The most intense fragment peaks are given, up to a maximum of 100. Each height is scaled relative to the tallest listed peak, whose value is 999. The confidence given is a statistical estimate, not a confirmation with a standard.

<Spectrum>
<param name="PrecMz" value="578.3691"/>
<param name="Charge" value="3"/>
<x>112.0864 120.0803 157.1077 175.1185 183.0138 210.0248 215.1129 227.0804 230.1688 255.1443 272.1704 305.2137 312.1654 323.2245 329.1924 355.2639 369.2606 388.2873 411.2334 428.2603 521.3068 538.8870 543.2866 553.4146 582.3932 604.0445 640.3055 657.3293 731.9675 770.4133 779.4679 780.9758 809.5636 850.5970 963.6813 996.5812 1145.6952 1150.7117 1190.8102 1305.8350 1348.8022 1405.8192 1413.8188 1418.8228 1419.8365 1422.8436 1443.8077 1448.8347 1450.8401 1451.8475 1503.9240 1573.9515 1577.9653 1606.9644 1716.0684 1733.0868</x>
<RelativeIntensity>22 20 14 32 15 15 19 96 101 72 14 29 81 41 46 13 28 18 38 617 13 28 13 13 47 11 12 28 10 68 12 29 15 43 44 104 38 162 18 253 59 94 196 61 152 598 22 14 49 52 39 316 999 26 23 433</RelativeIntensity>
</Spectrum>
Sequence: (+304.21)-K(+304.21)LLINDVGPR (toss-up, 50%); or (+304.21)-K(+304.21)LLLNDVGPR (toss-up, 50%)
The sequence fits with Ile and with Leu.
Identified fragments for the leading candidate: y1 (175.1185) | y2 (272.1704) | y3 (329.1924) | y4 (428.2603) | y5 (543.2866) | y6 (657.3293) | y7 (770.4133) | y9 (996.5812) | b1²⁺ (369.2606) | b2 (850.5970) | b3 (963.6813) | b4²⁺ (538.8870) | b5 (1190.8102) | b6 (1305.8350) | y1-H2O (157.1077) | y2-NH3 (255.1443) | y3-NH3 (312.1654) | y4-NH3 (411.2334) | y6-NH3 (640.3055) | parent (1733.0868) | immonium R-NH3 (112.0864) | tag ion (305.2137)

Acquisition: The protein sample was treated with trypsin for digestion. The peptides were measured on Orbitrap Exploris 480. Note that fragments of known charge are reported as if singly charged.